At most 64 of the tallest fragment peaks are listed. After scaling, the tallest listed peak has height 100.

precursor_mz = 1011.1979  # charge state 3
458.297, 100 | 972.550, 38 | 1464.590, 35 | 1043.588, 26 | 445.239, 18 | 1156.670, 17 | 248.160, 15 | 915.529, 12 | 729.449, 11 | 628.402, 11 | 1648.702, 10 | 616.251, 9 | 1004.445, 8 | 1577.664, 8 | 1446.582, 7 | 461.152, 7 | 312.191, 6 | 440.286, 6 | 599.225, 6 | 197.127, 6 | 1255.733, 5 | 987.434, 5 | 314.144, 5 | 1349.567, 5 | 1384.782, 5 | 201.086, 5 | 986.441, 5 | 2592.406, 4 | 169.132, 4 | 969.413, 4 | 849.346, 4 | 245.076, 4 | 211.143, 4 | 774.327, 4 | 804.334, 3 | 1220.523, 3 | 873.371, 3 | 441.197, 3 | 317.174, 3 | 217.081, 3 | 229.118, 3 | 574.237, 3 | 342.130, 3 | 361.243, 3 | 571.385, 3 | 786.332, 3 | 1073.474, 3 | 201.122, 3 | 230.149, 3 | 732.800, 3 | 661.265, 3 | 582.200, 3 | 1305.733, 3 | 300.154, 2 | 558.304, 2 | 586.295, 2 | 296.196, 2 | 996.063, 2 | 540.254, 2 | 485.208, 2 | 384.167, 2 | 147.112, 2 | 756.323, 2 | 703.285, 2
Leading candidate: unknown
Measured neutral mass: 3030.572 Da

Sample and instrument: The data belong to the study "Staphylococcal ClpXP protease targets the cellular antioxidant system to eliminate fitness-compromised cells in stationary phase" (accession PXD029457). The sample material stems from Staphylococcus aureus. Proteolysis was carried out with trypsin. These spectra were measured on Orbitrap Fusion Lumos.